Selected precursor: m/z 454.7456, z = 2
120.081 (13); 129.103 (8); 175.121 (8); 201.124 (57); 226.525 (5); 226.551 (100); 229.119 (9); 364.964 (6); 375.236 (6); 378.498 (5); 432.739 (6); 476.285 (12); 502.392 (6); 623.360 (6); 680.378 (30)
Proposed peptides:
1. DLGFTLSR - 0.99
Modified residues: none
Chemical formula: C40H65N11O13
Monoisotopic mass: 907.4763 Da
Mass error: +0.3 ppm
Intensity explained: 51%
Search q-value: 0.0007
Neutral mass: 907.477 Da
Stretches of unproven order: D1-L2, L6-S7
Explained peaks:
201.124  a2
680.378  y6
120.081  F immonium
476.285  y4
229.119  b2
175.121  y1
375.236  y3
623.360  y5

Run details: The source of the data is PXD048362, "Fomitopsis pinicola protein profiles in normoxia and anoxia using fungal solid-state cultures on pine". The sample originates from Fomitopsis pinicola. Shotgun proteomics compared the brown-rot fungus Fomitopsis pinicola grown in solid-state culture on pine wood under normoxia (air) and anoxia (nitrogen). The aim was to characterise the molecular changes, including wood-degrading enzymes, induced by each atmosphere. The digestion used trypsin. The instrument was Orbitrap Exploris 480.